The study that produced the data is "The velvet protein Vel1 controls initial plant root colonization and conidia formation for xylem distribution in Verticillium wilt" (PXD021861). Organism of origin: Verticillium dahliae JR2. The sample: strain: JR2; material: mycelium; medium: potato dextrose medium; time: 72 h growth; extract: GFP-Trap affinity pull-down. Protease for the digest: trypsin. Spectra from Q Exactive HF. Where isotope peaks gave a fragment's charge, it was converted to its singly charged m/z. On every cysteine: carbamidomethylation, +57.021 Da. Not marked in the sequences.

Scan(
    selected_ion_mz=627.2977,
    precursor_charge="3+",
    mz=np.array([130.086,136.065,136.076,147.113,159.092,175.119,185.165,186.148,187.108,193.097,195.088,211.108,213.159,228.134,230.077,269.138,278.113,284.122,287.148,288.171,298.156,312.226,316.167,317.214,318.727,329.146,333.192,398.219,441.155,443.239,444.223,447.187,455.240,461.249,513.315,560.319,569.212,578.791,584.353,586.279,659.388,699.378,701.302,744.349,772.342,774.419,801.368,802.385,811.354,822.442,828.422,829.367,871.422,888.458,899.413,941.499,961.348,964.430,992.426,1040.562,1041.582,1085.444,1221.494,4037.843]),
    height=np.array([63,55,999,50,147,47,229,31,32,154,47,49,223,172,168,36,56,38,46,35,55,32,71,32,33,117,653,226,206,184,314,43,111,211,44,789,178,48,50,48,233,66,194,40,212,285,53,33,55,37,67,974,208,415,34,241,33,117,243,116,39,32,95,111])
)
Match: FIHGMDAGYNDVVQWK, 99%
Modified residues: none; Formula: C86H122N22O24S; Explained intensity: 77%; Cleavages seen: 13 of 15; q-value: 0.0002; Order not shown by the fragments: F1-H3
Marked peaks:
y1-17	130.086
immonium Y	136.076
y1	147.113
immonium W	159.092
int HG	195.088
int VQ	228.134
int ND	230.077
int YN	278.113
y2-17	316.167
int NDV	329.146
y2	333.192
b3	398.219
int HGMD	441.155
y3-18	443.239
y3-17	444.223
b4	455.240
y3	461.249
y4	560.319
b5	586.279
y5	659.388
b6	701.302
a7	744.349
b7	772.342
y6	774.419
y14-18^2+	801.368
b8-18	811.354
b8	829.367
y7-17	871.422
y7	888.458
a9	964.430
b9	992.426
b11	1221.494